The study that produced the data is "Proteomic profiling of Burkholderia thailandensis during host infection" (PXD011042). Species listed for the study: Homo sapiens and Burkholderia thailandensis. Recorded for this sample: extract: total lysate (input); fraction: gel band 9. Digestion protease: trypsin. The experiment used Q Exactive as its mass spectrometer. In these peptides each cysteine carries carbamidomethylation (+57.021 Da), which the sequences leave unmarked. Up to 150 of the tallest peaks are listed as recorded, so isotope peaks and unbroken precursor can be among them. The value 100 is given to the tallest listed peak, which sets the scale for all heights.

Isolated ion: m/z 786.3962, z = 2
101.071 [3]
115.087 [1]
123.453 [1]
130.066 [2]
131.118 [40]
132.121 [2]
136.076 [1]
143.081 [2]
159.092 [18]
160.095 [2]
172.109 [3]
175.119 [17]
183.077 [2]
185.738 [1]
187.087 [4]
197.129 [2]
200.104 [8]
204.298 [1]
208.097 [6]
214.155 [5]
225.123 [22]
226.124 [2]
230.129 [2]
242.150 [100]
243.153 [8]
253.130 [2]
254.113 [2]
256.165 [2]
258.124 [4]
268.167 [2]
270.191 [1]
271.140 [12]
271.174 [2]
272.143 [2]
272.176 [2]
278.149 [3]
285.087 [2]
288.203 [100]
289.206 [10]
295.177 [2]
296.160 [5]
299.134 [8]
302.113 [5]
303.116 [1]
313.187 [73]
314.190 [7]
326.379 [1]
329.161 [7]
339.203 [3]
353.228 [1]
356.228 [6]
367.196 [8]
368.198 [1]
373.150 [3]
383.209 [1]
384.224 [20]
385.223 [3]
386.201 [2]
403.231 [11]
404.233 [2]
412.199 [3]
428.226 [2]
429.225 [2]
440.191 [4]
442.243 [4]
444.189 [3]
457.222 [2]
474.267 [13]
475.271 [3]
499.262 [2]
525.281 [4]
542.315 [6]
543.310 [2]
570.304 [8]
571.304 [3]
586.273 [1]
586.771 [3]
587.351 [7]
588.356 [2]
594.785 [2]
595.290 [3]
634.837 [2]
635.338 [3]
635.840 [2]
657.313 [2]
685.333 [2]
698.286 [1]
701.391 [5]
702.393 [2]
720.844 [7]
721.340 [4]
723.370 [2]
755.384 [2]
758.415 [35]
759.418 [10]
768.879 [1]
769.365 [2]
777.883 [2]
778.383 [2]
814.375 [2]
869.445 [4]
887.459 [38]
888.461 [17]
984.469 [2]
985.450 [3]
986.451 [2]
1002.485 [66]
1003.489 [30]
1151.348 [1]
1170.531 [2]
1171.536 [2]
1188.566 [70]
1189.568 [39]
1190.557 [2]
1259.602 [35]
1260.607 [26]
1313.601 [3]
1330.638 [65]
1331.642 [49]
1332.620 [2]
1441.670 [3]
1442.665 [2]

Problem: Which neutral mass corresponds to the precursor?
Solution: 1570.778 Da, from (m/z − 1.00728) × 2.

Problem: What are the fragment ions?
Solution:
ion	m/z
y1	175.119
y2	288.203
y3	403.231
y4	474.267
y5	587.351
y6	701.391
y7	758.415
y8	887.459
y9	1002.485
y10	1188.566
y10++	594.785
y11	1259.602
y12	1330.638
b2	242.150
b3	313.187
b4	384.224
b5	570.304
b6	685.333
b7	814.375
y2-H2O	270.191
y2-NH3	271.174
y3-NH3	386.201
y8-H2O	869.445
y9-H2O	984.469
y10-NH3	1171.536
y10-NH3++	586.273
y12-NH3	1313.601
y12-NH3++	657.313
y13-NH3	1441.670
y13-H2O++	720.844
b2-NH3	225.123
b3-H2O	295.177
b3-NH3	296.160
b4-NH3	367.196
a2	214.155
a4	356.228
p-NH3++	777.883
AA-CO internal	115.087
AA internal	143.081
QA-CO internal	172.109
QA internal	200.104
AW-CO internal	230.129
AW internal	258.124
QAA internal	271.140
WD internal	302.113
AAW internal	329.161
AWD internal	373.150
AAWD internal	444.189
QAAW internal	457.222
immonium Q	101.071
immonium W	159.092
immonium W M+1	160.095
b2-NH3 M+1	226.124
b2 M+1	243.153
QAA internal M+1	272.143
y2 M+1	289.206
WD internal M+1	303.116
b3 M+1	314.190
b4-NH3 M+1	368.198
y3 M+1	404.233
y4 M+1	475.271
b5 M+1	571.304
y5 M+1	588.356
y10++ M+1	595.290
y6 M+1	702.393
y13-H2O++ M+1	721.340
y7 M+1	759.418
p-NH3++ M+1	778.383
y8 M+1	888.461
y9 M+1	1003.489
y10 M+1	1189.568
y11 M+1	1260.607
y12 M+1	1331.642
y13-NH3 M+1	1442.665

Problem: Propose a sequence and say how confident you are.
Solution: LQAAWDEGNLADIR
Probability correct: 99%

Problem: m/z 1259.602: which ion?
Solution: That's y11 at m/z 1259.602, in other words the last 11 residues (AWDEGNLADIR), charge 1+.

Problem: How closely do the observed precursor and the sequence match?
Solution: Taking 786.3943 as the calculated m/z, the error equals +2.5 ppm.

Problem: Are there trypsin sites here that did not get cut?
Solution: No missed cleavages.

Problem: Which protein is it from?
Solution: Tim44-like domain protein (C7S16_2918, A0AAW9CUZ7, Burkholderia thailandensis), residues 237 to 250.